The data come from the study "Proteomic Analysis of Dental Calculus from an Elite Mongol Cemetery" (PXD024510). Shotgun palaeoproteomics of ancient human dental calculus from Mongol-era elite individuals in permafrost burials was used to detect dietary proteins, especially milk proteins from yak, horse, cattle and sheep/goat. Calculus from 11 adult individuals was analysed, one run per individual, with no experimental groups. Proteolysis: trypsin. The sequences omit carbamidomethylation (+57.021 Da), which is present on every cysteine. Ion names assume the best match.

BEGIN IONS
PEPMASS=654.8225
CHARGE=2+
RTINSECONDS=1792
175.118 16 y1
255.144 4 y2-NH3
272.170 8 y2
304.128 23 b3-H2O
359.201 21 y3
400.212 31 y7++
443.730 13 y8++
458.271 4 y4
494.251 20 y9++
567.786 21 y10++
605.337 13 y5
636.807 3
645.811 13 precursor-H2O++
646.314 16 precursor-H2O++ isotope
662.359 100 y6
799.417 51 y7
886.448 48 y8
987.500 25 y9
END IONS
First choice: SSFTSHGFVSPR
Match confidence: confident, 99%
Theoretical neutral mass: 1307.6258 Da; Intensity explained: 99%; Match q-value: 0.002; Neutral mass: 1307.630 Da; Residues the ladder does not order: none